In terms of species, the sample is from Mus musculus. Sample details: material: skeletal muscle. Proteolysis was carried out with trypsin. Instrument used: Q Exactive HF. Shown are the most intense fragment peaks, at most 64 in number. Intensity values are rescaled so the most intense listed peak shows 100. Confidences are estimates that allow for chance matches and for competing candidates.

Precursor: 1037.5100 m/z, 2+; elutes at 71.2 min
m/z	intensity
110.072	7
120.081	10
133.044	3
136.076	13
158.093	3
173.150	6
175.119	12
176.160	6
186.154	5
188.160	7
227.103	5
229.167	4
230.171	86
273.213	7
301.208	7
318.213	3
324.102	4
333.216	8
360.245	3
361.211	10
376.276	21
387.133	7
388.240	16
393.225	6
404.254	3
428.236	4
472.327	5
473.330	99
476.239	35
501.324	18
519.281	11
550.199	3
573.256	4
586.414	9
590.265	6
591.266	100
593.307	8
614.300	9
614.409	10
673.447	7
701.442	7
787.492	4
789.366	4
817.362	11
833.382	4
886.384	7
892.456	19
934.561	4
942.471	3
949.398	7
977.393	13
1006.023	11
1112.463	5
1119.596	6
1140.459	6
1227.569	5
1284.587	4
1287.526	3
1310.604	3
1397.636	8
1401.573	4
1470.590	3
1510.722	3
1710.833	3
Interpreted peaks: {"b3": 591.27, "y2": 473.33, "whole tag": 230.17, "b2": 476.24, "y1": 376.28, "b6": 977.39, "immonium Y": 136.08, "b5": 817.36, "immonium F": 120.08, "b1": 361.21, "y3": 586.41, "a1": 333.22, "int PEC(cam)": 387.13, "y4": 673.45, "a6": 949.40, "b7": 1140.46, "a7": 1112.46, "int PE": 227.10, "a5": 789.37, "b3-18": 573.26, "b9": 1401.57, "y5": 787.49, "y6": 934.56, "int C(cam)Y": 324.10, "b10-18": 1470.59, "b8": 1287.53, "immonium C(cam)": 133.04, "int PEC(cam)Y": 550.20}
Best candidate: (tmt)-MDDPEC(cam)YFNSLPK(tmt) - almost certain, 99%
PTMs: a TMT 6/10/11-plex tag on the N-terminus, carbamidomethylation on C6 and a TMT 6/10/11-plex tag on K13 | Mass error: +4.9 ppm | Bond coverage: 11 of 12 | Observed mass: 2073.005 Da | Order not fixed by the main ion series: P4-E5